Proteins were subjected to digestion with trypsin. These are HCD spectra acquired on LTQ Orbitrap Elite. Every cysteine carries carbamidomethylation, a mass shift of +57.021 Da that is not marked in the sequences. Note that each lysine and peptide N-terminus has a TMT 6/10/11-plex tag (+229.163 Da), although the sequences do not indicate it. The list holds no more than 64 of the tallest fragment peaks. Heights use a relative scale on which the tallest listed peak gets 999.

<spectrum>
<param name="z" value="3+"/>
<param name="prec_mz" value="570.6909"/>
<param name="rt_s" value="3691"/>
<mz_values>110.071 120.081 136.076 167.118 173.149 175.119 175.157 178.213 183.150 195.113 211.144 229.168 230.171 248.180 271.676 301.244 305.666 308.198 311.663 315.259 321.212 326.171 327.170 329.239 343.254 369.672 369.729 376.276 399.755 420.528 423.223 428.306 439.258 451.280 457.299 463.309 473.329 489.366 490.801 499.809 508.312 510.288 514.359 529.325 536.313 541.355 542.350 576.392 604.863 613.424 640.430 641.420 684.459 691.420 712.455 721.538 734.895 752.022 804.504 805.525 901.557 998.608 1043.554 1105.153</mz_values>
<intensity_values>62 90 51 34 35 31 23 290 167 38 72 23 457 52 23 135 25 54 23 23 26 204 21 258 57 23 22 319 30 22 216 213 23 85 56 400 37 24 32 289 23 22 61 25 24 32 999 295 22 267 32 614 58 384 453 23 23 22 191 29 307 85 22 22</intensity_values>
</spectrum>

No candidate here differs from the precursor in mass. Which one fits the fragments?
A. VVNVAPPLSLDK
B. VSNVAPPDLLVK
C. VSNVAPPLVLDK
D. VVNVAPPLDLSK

Option D: VVNVAPPLDLSK. b and y ions that find a matching peak: 12 for A, 5 for B, 5 for C and 14 for D.

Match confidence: near certain, 99%
Peak assignments: {"y1": 376.276, "y2": 463.309, "y3": 576.392, "y4": 691.420, "y5": 804.504, "y6": 901.557, "y6(2+)": 451.280, "y7": 998.608, "y7(2+)": 499.809, "b1": 329.239, "b2": 428.306, "b3": 542.350, "b4": 641.420, "b5": 712.455, "y7-H2O(2+)": 490.801, "a1": 301.244, "a3": 514.359, "a4": 613.424, "a5": 684.459, "int(PP-CO)": 167.118, "int(PL-CO)": 183.150, "int(PP)": 195.113, "int(PL)": 211.144, "int(PPL)": 308.198, "int(PLD)": 326.171, "int(PPLD)": 423.223, "int(PLDL)": 439.258, "cleaved tag": 230.171}